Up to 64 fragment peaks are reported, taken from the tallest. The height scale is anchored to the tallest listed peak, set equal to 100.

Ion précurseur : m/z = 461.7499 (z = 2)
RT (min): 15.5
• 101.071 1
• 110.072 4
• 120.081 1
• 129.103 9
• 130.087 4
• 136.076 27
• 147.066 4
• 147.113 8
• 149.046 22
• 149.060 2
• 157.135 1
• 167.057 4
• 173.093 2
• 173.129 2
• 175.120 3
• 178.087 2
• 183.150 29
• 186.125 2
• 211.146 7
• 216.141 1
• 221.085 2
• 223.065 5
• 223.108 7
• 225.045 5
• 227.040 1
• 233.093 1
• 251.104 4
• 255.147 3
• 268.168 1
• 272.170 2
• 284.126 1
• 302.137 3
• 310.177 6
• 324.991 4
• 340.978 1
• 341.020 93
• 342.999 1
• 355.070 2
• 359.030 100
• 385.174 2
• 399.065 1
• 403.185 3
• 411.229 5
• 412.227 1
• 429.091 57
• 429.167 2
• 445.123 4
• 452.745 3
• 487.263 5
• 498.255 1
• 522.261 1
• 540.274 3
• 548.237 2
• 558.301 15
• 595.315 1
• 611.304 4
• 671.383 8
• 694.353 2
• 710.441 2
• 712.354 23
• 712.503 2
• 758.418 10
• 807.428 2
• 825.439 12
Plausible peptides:
1. PLTAETYK, very high
Modified residues: none
Calculated mass: 921.4807 Da
Error: +4.9 ppm
Share of listed intensity explained: 28%
Bonds covered: 7 of 7
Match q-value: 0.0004
Precursor neutral mass: 921.485 Da
Residues the ladder does not order: none
Assigned peaks:
• 101.071 1 n/a
• 110.072 4 n/a
• 120.081 1 n/a
• 129.103 9 y1-18
• 130.087 4 y1-17
• 136.076 27 Y immonium
• 147.066 4 n/a
• 147.113 8 y1
• 149.046 22 n/a
• 149.060 2 n/a
• 157.135 1 n/a
• 167.057 4 n/a
• 173.093 2 n/a
• 173.129 2 n/a
• 175.120 3 n/a
• 178.087 2 n/a
• 183.150 29 a2
• 186.125 2 n/a
• 211.146 7 b2
• 216.141 1 n/a
• 221.085 2 n/a
• 223.065 5 n/a
• 223.108 7 n/a
• 225.045 5 n/a
• 227.040 1 n/a
• 233.093 1 n/a
• 251.104 4 n/a
• 255.147 3 n/a
• 268.168 1 n/a
• 272.170 2 n/a
• 284.126 1 int(TAE-18)
• 302.137 3 int(TAE)
• 310.177 6 y2
• 324.991 4 n/a
• 340.978 1 n/a
• 341.020 93 n/a
• 342.999 1 n/a
• 355.070 2 n/a
• 359.030 100 n/a
• 385.174 2 n/a
• 399.065 1 n/a
• 403.185 3 int(TAET)
• 411.229 5 y3
• 412.227 1 n/a
• 429.091 57 n/a
• 429.167 2 n/a
• 445.123 4 n/a
• 452.745 3 precursor-18^2
• 487.263 5 n/a
• 498.255 1 n/a
• 522.261 1 y4-18
• 540.274 3 y4
• 548.237 2 n/a
• 558.301 15 n/a
• 595.315 1 b6-18
• 611.304 4 y5
• 671.383 8 n/a
• 694.353 2 y6-18
• 710.441 2 n/a
• 712.354 23 y6
• 712.503 2 n/a
• 758.418 10 n/a
• 807.428 2 y7-18
• 825.439 12 y7

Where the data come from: organism=Saccharomyces cerevisiae. The sample: material: mitochondria; genotype: fmp40 deletion; method: Orbitrap Exploris 480, DDA positive mode. Digestion enzyme: trypsin. Fragment ions were generated by HCD.